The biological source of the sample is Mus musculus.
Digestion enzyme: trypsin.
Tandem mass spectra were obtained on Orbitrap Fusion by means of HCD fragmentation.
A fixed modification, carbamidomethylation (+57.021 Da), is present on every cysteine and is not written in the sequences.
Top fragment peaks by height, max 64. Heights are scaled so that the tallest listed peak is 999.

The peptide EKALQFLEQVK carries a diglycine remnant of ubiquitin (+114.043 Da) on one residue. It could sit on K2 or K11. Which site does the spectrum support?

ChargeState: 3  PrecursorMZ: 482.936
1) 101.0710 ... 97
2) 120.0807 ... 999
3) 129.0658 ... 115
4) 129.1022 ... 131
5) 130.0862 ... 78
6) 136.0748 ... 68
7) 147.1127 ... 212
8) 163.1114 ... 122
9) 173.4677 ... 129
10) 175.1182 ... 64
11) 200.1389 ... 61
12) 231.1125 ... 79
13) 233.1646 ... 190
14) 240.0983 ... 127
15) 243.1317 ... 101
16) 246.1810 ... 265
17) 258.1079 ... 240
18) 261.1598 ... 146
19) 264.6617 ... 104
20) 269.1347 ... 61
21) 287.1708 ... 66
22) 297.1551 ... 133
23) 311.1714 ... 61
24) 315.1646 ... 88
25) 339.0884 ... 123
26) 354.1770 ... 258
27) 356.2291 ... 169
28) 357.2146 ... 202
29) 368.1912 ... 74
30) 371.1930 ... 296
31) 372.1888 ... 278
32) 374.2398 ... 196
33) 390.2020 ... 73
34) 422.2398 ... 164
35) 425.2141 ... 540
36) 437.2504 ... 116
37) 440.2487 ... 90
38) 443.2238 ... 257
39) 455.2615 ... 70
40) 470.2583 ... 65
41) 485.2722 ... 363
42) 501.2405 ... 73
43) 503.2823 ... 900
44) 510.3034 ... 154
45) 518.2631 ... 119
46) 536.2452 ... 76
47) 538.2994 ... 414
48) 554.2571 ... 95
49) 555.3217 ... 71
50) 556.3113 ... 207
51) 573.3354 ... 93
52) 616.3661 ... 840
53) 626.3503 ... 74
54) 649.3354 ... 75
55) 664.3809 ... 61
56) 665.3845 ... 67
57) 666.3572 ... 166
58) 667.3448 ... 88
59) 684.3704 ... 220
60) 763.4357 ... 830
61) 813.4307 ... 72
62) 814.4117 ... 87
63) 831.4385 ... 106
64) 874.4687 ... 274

The site that agrees with y4 at 503.2823, y5 at 616.3661 and y6 at 763.4357 is K2 and not K11. The modification resides on K2; written in full, EK[+114.0429]ALQFLEQVK.

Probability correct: 99%
Interpreted peaks: y1 at 147.1127; y2 at 246.1810; y3 at 374.2398; y4 at 503.2823; y5 at 616.3661; y6 at 763.4357; b2 at 372.1888; b3 at 443.2238; b4 at 556.3113; b5 at 684.3704; b6 at 831.4385; y1-18 at 129.1022; y1-17 at 130.0862; y3-18 at 356.2291; y3-17 at 357.2146; y4-18 at 485.2722; y7-17 at 874.4687; b2-18 at 354.1770; b3-18 at 425.2141; b4-18 at 538.2994; b5-18 at 666.3572; b5-17 at 667.3448; b6-18 at 813.4307; b6-17 at 814.4117; int(FL-28) at 233.1646; int(EQ-18) at 240.0983; int(LE) at 243.1317; int(EQ) at 258.1079; int(FL) at 261.1598; int(LEQ) at 371.1930; int(FLE) at 390.2020; int(LEQV) at 470.2583; int(QFLE) at 518.2631; int(K[+114.0429]ALQ) at 555.3217; Imm-Q at 101.0710; Imm-F at 120.0807